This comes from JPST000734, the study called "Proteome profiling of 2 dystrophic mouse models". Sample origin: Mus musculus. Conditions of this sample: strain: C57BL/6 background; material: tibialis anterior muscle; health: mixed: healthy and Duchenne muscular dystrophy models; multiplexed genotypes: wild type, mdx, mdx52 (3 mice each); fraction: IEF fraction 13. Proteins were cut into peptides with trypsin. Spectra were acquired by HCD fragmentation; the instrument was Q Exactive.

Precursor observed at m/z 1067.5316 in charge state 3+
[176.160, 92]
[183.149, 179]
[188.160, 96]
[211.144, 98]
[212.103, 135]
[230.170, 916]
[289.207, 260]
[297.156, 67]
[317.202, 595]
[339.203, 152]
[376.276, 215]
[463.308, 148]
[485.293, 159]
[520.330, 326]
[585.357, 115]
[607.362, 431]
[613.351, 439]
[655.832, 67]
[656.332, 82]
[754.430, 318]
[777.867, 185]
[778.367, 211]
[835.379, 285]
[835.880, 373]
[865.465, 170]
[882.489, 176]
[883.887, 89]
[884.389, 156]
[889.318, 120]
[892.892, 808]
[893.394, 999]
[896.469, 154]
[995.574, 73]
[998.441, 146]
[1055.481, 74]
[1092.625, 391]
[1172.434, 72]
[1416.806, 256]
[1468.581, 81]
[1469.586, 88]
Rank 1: [+229.1629]-SPAQPADREEEDDDPNLPIQFSGSK[+229.1629], probability 99%
Modified residues: a TMT 6/10/11-plex tag on the N-terminus and a TMT 6/10/11-plex tag on K25
Chemical formula: C131[13C]8H216N34[15N]2O50
Monoisotopic mass: 3199.5675 Da
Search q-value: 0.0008
Measured neutral mass: 3199.573 Da
Annotated peaks: 376.276 y1 | 463.308 y2 | 520.330 y3 | 607.362 y4 | 754.430 y5 | 882.489 y6 | 995.574 y7 | 1092.625 y8 | 1416.806 y11 | 317.202 b1 | 485.293 b3 | 613.351 b4 | 896.469 b7 | 655.832 b10++ | 777.867 b12++ | 835.379 b13++ | 892.892 b14++ | 998.441 b16++ | 865.465 y6-NH3 | 883.887 b14-H2O++ | 289.207 a1 | 585.357 a4 | 183.149 internal-LP-CO | 211.144 internal-LP | 212.103 internal-PN | 297.156 internal-PAQ | 339.203 internal-PIQ | 230.170 intact tag | 656.332 b10++ isotope | 778.367 b12++ isotope | 835.880 b13++ isotope | 884.389 b14-H2O++ isotope | 893.394 b14++ isotope